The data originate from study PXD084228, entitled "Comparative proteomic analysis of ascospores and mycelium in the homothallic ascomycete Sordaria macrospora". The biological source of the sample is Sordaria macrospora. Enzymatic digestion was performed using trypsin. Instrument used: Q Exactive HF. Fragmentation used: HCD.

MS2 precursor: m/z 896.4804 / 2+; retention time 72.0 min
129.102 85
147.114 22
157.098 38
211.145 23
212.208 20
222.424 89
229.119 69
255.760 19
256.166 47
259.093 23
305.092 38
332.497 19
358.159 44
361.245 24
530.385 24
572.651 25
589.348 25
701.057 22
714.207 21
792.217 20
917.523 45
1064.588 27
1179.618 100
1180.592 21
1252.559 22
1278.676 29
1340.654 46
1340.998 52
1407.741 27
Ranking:
1) GVVEEVDFTQVVETLK (probable)
Modifications: none; Elemental formula: C80H130N18O28; Share of listed intensity explained: 57%; Backbone bonds with an ion: 10 of 15; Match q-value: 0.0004; Protein match: Large ribosomal subunit protein uL30m (SMACR_06776, A0A8S8ZPK3); Position in protein: 92-107; Measured neutral mass: 1790.946 Da; Stretches of unproven order: G1-V2, T9-V11, V12-E13, T14-L15
Peak identities:
a2+ 129.10
y1+ 147.11
b2+ 157.10
int VE 229.12
b3+ 256.17
int EE 259.09
int VEE 358.16
y3+ 361.25
y5+ 589.35
y8+ 917.52
y9+ 1064.59
y10+ 1179.62
y11+ 1278.68
y12+ 1407.74